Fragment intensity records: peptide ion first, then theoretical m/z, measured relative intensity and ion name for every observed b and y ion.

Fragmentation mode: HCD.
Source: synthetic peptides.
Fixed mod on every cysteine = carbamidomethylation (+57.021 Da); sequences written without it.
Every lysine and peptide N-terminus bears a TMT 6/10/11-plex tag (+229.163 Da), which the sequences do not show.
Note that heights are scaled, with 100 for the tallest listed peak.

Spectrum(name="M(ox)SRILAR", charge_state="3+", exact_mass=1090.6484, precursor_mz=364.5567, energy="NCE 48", mz=[175.119,359.240,472.324,246.156,314.716,358.232,377.206], ab=[100,34,24,20,18,12,2], label=["y1","y3","y4","y2","y5^2+","y6^2+","b1"])

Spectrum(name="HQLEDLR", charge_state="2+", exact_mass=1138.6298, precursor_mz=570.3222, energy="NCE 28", mz=[288.203,852.441,175.119,367.229,426.724,737.414,403.230,773.415,965.525,495.288,608.372,645.357], ab=[100,82,5,4,4,4,3,3,3,2,1,1], label=["y2","b5","y1","b1","b5^2+","b4","y3","y6","b6","b2","b3","y5"])

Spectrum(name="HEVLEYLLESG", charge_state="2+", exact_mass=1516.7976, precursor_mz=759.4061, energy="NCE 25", mz=[500.769,557.311,678.374,613.853,1113.614,1000.530,419.237,837.467,1226.698,721.890,708.424,292.114,405.198,595.340,163.071,518.282,681.345], ab=[100,87,45,34,31,24,15,15,12,9,7,6,5,4,2,2,2], label=["b6^2+","b7^2+","b9^2+","b8^2+","b7","b6","b5^2+","b5","b8","b10^2+","b4","y3","y4","b3","y2","y5","y6"])